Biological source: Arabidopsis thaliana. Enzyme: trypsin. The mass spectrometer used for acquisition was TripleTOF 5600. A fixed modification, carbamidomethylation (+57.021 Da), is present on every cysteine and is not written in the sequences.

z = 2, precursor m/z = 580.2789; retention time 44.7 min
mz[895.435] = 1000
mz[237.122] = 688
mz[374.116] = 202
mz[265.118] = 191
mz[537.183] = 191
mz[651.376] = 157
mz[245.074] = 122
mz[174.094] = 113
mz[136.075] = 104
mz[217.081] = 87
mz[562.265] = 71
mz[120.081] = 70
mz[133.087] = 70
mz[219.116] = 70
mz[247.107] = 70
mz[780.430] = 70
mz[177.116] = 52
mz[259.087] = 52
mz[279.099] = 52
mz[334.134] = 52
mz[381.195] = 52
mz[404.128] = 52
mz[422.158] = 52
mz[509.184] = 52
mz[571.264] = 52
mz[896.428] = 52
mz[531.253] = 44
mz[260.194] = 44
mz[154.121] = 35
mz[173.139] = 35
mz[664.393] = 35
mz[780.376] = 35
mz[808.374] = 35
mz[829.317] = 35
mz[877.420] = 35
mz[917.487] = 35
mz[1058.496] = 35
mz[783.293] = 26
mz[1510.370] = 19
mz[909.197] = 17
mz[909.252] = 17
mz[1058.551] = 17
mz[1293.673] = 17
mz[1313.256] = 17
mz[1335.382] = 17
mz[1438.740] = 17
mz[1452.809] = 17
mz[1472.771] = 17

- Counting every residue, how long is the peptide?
  9 residues.

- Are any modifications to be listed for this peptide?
  Negative.

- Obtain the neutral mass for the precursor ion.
  (m/z − 1.00728) × 2 = 1158.543 Da.

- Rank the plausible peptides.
  TYDEEYVLK (95%)

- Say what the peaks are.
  [(260.194, "y2"), (651.376, "y5"), (895.435, "y7"), (1058.496, "y8"), (265.118, "b2"), (509.184, "b4"), (877.420, "y7-H2O"), (247.107, "b2-H2O"), (783.293, "b6-H2O"), (237.122, "a2"), (571.264, "parent-H2O 2+"), (217.081, "internal DE-CO"), (245.074, "internal DE"), (374.116, "internal DEE"), (537.183, "internal YDEE"), (136.075, "Y immonium")]

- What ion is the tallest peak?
  m/z 895.435: y7, the last 7 residues (DEEYVLK), charge 1+.